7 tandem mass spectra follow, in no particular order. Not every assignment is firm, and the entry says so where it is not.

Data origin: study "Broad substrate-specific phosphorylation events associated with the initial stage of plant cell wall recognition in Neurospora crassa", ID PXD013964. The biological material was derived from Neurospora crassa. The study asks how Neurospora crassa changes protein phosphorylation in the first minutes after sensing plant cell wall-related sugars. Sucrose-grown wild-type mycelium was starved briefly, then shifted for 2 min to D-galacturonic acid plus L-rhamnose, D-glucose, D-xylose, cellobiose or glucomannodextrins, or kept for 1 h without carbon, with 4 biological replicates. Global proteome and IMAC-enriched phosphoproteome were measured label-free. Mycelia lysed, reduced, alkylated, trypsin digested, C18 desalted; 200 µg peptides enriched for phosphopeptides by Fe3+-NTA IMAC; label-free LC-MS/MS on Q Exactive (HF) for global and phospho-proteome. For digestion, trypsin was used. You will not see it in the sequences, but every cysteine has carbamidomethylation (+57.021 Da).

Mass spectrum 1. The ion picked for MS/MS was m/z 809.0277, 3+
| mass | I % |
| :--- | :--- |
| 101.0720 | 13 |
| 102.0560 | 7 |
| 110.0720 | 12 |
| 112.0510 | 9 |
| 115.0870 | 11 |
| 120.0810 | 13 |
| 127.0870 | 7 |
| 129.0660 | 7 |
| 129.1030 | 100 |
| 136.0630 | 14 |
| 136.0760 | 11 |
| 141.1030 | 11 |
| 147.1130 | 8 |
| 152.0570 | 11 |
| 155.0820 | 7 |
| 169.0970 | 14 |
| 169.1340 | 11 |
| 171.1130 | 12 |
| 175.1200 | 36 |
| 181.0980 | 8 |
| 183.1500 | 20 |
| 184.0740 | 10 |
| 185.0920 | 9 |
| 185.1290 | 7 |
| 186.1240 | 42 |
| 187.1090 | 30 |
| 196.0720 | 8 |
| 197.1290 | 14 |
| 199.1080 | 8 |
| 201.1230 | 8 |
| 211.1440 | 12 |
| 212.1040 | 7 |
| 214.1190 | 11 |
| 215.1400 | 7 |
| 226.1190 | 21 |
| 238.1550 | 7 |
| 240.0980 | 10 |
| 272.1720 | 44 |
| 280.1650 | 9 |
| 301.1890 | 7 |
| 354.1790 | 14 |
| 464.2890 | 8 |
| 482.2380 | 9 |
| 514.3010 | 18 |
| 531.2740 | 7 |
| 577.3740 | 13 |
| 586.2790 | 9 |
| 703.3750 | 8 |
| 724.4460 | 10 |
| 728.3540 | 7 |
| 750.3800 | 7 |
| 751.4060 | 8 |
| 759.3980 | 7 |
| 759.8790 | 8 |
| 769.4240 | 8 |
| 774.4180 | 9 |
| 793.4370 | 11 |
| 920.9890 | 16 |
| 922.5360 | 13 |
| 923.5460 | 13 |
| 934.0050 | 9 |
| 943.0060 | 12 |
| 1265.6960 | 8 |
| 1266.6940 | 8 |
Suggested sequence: GSSVKEGHNEAGTTS[Phospho]EAGPSLSSR
Assignment confidence: 25%
Runners-up: GSSVKEGHNEAGTT[Phospho]SEAGPSLSSR (prob. 10%); GSSVKEGHNEAGT[Phospho]TSEAGPSLSSR (prob. 10%); GSS[Phospho]VKEGHNEAGTTSEAGPSLSSR (prob. 5%); something unlisted (prob. 50%)
The fragments leave the site open.
Ion assignments (best match): y1+ 175.1200; Imm-H 110.0720; y8+ 774.4180; y7+ 703.3750; Imm-E 102.0560

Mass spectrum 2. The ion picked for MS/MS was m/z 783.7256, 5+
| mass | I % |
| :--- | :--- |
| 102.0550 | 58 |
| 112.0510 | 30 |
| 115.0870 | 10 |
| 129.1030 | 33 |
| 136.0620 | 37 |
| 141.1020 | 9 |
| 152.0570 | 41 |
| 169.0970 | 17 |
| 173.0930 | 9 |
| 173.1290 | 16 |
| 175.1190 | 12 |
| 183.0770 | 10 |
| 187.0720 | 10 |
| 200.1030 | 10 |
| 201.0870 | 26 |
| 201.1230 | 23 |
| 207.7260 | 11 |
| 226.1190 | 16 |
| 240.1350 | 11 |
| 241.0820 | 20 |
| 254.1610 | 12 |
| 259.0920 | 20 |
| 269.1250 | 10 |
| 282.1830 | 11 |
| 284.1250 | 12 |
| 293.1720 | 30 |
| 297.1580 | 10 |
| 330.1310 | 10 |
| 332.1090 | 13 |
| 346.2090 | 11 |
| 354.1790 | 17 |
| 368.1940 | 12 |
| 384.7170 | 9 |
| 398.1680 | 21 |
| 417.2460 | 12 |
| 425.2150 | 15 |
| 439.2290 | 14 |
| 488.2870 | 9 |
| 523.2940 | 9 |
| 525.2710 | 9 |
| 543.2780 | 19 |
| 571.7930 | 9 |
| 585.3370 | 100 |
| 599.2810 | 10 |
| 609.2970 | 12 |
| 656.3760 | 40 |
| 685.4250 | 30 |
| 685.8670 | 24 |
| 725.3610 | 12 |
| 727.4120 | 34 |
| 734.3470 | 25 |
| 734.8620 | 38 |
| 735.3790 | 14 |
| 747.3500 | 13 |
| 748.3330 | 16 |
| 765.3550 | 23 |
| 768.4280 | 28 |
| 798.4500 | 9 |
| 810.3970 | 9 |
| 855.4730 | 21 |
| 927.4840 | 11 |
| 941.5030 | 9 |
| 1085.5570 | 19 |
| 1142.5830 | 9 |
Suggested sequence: LSVDETKPAPAAANGNDS[Phospho]DAES[Phospho]GDEEAEEGAAAPAAGAAK
Assignment confidence: 65%
Runners-up: LSVDET[Phospho]KPAPAAANGNDS[Phospho]DAESGDEEAEEGAAAPAAGAAK (prob. 10%); LSVDET[Phospho]KPAPAAANGNDSDAES[Phospho]GDEEAEEGAAAPAAGAAK (prob. 5%); something unlisted (prob. 20%)
The fragments leave the site open.
Ion assignments (best match): y7+ 585.3370; Imm-E 102.0550; y8+ 656.3760; y9+ 727.4120; y1-H2O+ 129.1030; y7++ 293.1720; b2+ 201.1230; y11+ 855.4730; a2+ 173.1290; internal-PAAAN 425.2150; internal-PAAGAA 439.2290; internal-PAAGA 368.1940; y5+ 417.2460; b3-H2O+ 282.1830; internal-APA 240.1350; y4+ 346.2090; internal-PAAG 297.1580; internal-GAA 200.1030; internal-EEA 330.1310; y10+ 798.4500; y6+ 488.2870; b9+ 941.5030

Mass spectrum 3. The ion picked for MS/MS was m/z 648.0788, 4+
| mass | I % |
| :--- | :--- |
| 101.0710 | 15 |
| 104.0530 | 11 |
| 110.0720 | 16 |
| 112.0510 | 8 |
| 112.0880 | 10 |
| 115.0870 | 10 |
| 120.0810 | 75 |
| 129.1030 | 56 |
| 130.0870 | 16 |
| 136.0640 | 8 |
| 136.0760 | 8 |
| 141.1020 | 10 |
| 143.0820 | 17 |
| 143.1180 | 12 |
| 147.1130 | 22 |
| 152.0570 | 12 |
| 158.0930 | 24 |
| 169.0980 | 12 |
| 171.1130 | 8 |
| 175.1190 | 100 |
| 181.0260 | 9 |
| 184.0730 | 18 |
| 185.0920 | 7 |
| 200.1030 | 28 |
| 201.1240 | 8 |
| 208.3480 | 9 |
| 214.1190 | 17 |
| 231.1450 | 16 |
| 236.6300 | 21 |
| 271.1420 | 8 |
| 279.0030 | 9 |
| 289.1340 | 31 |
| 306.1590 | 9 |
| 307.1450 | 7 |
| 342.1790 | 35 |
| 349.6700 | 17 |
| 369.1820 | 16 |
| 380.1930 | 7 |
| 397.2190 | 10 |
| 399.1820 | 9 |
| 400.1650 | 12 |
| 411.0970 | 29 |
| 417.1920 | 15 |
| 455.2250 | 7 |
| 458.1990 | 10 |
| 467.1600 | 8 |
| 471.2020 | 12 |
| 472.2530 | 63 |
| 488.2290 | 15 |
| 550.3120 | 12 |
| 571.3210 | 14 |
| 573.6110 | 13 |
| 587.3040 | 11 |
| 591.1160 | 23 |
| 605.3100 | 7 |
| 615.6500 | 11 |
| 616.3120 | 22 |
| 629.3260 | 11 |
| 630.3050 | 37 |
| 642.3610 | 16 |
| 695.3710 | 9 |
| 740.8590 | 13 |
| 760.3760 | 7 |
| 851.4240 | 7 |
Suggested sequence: QTDTTKPPRLS[Phospho]VDDVTLAVPAER
Assignment confidence: 15%
Runners-up: QTDTTKPPRLSVDDVT[Phospho]LAVPAER (prob. 15%); QT[Phospho]DTTKPPRLSVDDVTLAVPAER (prob. 10%); QTDTT[Phospho]KPPRLSVDDVTLAVPAER (prob. 10%); something unlisted (prob. 50%)
The fragments leave the site open.
Ion assignments (best match): y1+ 175.1190; y4+ 472.2530; y1-NH3+ 158.0930; y4++ 236.6300; y6+ 642.3610; a1+ 101.0710; y5+ 571.3210; Imm-R-NH3 112.0880; b8-H2O+ 851.4240; y4-NH3+ 455.2250

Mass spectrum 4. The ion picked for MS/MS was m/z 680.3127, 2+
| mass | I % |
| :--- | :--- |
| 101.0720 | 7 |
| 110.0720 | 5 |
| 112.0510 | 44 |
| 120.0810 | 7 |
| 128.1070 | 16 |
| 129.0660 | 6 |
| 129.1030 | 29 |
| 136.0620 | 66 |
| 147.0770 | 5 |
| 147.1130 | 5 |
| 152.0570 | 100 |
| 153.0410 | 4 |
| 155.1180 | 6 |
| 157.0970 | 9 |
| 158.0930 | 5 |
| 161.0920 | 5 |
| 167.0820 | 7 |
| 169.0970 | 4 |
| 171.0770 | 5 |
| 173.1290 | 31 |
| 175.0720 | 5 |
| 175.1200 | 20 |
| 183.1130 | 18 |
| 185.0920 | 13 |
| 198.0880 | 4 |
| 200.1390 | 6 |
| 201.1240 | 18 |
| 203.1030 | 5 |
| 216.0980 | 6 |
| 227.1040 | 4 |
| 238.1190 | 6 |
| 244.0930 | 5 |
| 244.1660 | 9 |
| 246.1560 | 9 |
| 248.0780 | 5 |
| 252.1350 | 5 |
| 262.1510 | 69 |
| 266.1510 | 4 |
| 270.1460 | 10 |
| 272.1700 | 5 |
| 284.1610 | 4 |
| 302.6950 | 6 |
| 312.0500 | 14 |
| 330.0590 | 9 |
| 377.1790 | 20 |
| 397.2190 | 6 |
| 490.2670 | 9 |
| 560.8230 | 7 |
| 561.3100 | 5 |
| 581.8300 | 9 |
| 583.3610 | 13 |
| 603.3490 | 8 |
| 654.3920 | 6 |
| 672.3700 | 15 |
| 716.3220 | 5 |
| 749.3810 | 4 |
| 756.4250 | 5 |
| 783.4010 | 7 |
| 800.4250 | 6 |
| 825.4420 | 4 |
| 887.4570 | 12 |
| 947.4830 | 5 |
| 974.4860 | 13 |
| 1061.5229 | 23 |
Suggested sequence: VTSSSQS[Phospho]LIDSR
Assignment confidence: 98%
Runners-up: -
Ion assignments: y2+ 262.1510; a2+ 173.1290; y10-H3PO4+ 1061.5229; y1+ 175.1200; y3+ 377.1790; b2+ 201.1240; b2-H2O+ 183.1130; y6-H3PO4+ 672.3700; y9-H3PO4+ 974.4860; y8-H3PO4+ 887.4570; b3-H2O+ 270.1460; y4+ 490.2670; y5+ 603.3490; Imm-Q 101.0720; y7-H3PO4+ 800.4250; y1-NH3+ 158.0930

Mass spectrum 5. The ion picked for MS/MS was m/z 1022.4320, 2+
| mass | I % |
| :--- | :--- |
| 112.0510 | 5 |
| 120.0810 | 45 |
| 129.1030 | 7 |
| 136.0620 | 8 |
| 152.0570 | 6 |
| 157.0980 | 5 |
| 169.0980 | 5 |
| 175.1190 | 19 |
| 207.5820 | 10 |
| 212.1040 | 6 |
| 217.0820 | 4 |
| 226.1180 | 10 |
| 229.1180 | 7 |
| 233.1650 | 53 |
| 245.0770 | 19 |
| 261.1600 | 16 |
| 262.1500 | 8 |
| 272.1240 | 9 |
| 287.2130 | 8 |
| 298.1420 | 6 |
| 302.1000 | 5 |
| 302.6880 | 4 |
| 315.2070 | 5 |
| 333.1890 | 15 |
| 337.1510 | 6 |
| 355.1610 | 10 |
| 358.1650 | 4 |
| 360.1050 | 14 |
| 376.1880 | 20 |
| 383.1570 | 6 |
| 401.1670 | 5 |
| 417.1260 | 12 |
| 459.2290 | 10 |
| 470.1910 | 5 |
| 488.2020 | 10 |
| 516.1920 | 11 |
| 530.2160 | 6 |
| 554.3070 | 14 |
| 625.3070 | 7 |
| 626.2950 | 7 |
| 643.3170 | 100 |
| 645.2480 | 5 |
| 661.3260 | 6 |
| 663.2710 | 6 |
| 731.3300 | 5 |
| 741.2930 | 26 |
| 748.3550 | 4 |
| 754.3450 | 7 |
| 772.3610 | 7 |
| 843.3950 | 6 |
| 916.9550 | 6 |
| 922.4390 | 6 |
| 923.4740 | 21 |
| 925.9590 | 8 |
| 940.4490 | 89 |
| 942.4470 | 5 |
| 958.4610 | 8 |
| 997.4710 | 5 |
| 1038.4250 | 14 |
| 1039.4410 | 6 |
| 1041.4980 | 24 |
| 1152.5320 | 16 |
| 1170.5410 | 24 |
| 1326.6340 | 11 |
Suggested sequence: FIDEDGVETPAEPSGS[Phospho]ASR
Assignment confidence: 80%
Runners-up: FIDEDGVETPAEPS[Phospho]GSASR (prob. 15%)
The fragments leave the site open.
Ion assignments (best match): y7-H3PO4+ 643.3170; y10-H3PO4+ 940.4490; a2+ 233.1650; Imm-F 120.0810; y7+ 741.2930; y12-H3PO4+ 1170.5410; y11-H3PO4+ 1041.4980; b3+ 376.1880; internal-DE 245.0770; y1+ 175.1190; b2+ 261.1600; y3+ 333.1890; y10+ 1038.4250; internal-DED 360.1050; internal-DEDG 417.1260; y14-H3PO4+ 1326.6340; y5-H3PO4+ 459.2290; internal-DGV 272.1240; y2+ 262.1500; internal-GV-CO 129.1030; internal-ID 229.1180; y8-H3PO4+ 772.3610; y9-H3PO4+ 843.3950; internal-PAE 298.1420; internal-EDG 302.1000; internal-EDGV 401.1670; internal-GV 157.0980; internal-PA 169.0980; internal-DE-CO 217.0820

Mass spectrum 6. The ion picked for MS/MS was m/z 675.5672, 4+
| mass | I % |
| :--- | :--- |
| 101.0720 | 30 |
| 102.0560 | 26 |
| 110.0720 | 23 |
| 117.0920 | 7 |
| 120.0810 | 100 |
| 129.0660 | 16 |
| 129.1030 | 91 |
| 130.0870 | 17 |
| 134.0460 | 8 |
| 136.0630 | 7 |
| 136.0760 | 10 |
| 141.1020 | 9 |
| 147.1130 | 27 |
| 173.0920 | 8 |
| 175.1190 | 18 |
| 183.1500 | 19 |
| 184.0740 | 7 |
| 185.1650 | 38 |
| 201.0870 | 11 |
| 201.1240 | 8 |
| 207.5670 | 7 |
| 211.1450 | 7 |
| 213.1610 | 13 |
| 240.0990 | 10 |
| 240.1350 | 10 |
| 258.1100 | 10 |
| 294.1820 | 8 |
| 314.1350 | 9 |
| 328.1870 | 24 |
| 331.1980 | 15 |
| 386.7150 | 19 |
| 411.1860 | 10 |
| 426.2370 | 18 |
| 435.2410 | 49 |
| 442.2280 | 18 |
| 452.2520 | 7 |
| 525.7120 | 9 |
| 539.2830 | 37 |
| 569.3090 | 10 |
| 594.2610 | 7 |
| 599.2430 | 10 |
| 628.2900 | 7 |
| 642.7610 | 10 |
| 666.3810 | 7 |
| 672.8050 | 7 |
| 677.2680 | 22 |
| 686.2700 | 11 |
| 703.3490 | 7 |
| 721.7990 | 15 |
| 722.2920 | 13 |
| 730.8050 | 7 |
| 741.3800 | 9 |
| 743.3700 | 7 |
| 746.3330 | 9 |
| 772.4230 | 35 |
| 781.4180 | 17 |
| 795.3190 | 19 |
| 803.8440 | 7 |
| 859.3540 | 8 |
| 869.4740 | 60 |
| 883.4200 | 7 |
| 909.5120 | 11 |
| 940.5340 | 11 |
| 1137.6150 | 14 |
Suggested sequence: GASS[Phospho]FRHSASFSSAEQLPPSEKPSK
Assignment confidence: 20%
Runners-up: GAS[Phospho]SFRHSASFSSAEQLPPSEKPSK (prob. 20%); GASSFRHS[Phospho]ASFSSAEQLPPSEKPSK (prob. 15%); GASSFRHSAS[Phospho]FSSAEQLPPSEKPSK (prob. 15%); something unlisted (prob. 30%)
The fragments leave the site open.
Ion assignments (best match): Imm-F 120.0810; y1-H2O+ 129.1030; y8+ 869.4740; y8++ 435.2410; internal-PPSEK 539.2830; y7+ 772.4230; a2+ 101.0720; y1+ 147.1130; Imm-E 102.0560; y9+++ 328.1870; Imm-H 110.0720; y7++ 386.7150; b15++ 795.3190; internal-LP-CO 183.1500; y8-H2O++ 426.2370; internal-AEQL 442.2280; y1-NH3+ 130.0870; b2+ 129.0660; b14-H2O++ 721.7990; y3+ 331.1980; b14-NH3++ 722.2920; b6+ 686.2700; internal-AE 201.0870; b12-H2O++ 642.7610; internal-PPSE 411.1860; b11-H2O++ 599.2430; internal-EQ-H2O 240.0990; internal-EQ 258.1100; internal-PSE 314.1350; b15-H3PO4++ 746.3330; b10-H2O++ 525.7120; internal-AE-CO 173.0920; b16++ 859.3540; b14++ 730.8050; internal-LP 211.1450; b9-H3PO4+ 883.4200

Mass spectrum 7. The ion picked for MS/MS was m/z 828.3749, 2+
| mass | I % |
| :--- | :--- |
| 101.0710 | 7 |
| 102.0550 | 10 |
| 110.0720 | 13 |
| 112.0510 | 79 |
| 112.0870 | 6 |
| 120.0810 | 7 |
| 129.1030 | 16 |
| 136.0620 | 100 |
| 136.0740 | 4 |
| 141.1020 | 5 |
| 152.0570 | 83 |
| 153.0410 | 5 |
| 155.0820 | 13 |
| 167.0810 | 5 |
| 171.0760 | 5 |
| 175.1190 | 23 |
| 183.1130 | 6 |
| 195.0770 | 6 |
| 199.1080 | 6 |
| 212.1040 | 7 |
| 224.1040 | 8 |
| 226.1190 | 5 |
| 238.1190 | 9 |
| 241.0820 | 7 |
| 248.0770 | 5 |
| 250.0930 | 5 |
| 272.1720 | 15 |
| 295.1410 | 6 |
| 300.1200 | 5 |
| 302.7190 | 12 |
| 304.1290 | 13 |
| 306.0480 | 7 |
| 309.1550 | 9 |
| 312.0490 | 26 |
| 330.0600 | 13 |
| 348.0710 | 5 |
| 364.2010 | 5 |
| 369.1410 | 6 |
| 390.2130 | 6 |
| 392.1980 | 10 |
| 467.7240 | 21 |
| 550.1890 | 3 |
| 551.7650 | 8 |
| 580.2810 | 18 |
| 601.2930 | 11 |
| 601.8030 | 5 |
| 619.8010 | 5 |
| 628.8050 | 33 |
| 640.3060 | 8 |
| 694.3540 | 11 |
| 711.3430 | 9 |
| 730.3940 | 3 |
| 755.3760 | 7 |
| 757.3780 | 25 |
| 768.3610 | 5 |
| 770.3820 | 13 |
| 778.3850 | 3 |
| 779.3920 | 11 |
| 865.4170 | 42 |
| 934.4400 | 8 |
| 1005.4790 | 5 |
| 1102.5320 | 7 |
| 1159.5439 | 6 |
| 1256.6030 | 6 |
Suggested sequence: ISTPGPAS[Phospho]PGASYSAGR
Assignment confidence: 99%
Runners-up: -
Ion assignments: y9+ 865.4170; y14-H3PO4++ 628.8050; y1+ 175.1190; y10-H3PO4++ 467.7240; y13-H3PO4++ 580.2810; precursor-H3PO4++ 779.3920; y7+ 711.3430; y10-H3PO4+ 934.4400; y12-H3PO4++ 551.7650; y6+ 640.3060; y12-H3PO4+ 1102.5320; y4+ 390.2130; y13-H3PO4+ 1159.5439; b2-H2O+ 183.1130; y14-H3PO4+ 1256.6030; Imm-R-NH3 112.0870; y8+ 768.3610; internal-GPA 226.1190; y11-H3PO4+ 1005.4790; Imm-Y 136.0740